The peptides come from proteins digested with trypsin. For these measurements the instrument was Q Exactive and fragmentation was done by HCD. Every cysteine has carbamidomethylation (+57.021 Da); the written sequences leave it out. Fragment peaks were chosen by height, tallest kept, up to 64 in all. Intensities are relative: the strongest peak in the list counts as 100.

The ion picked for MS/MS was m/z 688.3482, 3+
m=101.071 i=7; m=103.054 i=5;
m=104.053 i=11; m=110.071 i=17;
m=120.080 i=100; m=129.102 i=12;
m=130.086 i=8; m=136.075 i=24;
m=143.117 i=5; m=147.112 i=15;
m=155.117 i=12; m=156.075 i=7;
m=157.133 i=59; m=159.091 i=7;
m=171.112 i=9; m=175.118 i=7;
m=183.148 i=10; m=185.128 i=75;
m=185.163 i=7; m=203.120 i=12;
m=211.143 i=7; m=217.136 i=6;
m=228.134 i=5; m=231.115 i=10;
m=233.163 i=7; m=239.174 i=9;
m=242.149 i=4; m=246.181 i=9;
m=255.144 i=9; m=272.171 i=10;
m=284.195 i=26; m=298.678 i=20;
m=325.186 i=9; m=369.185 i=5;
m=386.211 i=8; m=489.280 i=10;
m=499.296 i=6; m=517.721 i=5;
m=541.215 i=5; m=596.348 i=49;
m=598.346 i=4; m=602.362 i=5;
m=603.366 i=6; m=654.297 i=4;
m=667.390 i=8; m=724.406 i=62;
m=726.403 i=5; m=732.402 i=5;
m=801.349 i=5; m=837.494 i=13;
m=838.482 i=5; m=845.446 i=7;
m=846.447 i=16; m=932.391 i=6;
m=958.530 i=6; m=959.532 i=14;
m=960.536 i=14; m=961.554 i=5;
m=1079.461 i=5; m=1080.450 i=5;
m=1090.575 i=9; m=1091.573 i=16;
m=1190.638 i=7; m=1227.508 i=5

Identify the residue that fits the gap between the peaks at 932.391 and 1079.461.
They sit 147.070 apart, and that matches phenylalanine (F) (residue mass 147.068).

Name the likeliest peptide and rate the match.
MTGNHIYDFFLGAPLNPR (prob. 99%)

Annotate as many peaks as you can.
* 104.053 = M immonium
* 110.071 = H immonium
* 120.080 = F immonium
* 136.075 = Y immonium
* 143.117 = LG-CO internal
* 171.112 = LG internal
* 175.118 = y1
* 183.148 = PL-CO internal
* 211.143 = PL internal
* 228.134 = LN internal
* 242.149 = LGA internal
* 255.144 = y2-NH3
* 272.171 = y2
* 298.678 = y5 2+
* 325.186 = PLN internal
* 369.185 = y3-NH3
* 386.211 = y3
* 499.296 = y4
* 541.215 = b5
* 596.348 = y5
* 654.297 = b6
* 667.390 = y6
* 724.406 = y7
* 837.494 = y8
* 932.391 = b8
* 1079.461 = b9
Likely interfering peptide: ALVMLNELGWVK, 2+, precursor 686.89. Ions: y1 147.112, b2 185.128, y2 246.181, b3 284.195, y4 489.280, y5 602.362, y7 845.446, y8 958.530